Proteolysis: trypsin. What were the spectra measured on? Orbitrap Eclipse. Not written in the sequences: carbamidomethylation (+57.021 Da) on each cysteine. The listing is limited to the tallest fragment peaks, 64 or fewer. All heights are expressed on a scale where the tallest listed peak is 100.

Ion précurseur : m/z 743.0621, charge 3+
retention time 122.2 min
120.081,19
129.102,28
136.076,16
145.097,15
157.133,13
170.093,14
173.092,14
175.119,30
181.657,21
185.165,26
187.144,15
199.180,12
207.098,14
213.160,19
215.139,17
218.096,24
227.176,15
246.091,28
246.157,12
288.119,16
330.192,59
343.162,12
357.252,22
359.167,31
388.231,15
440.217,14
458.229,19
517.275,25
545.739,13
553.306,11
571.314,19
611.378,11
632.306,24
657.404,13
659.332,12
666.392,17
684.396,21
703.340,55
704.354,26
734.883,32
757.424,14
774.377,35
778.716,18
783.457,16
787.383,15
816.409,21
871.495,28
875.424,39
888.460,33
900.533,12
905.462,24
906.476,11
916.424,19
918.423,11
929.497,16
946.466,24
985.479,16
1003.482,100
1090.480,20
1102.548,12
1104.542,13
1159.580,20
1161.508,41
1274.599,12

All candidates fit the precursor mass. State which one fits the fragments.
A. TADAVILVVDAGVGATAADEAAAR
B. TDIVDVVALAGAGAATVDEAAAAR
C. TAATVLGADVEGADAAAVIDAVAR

Answer: A (TADAVILVVDAGVGATAADEAAAR).

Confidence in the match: 0.90
Annotated peaks:
175.119 y1
246.157 y2
388.231 y4
517.275 y5
632.306 y6
703.340 y7
774.377 y8
875.424 y9
946.466 y10
1003.482 y11
1102.548 y12
1159.580 y13
173.092 b2
288.119 b3
458.229 b5
571.314 b6
684.396 b7
783.457 b8
343.162 y7-H2O^2
985.479 y11-H2O
440.217 b5-H2O
553.306 b6-H2O
666.392 b7-H2O
145.097 a2
185.165 int VI-CO
199.180 int IL-CO
213.160 int VI
227.176 int IL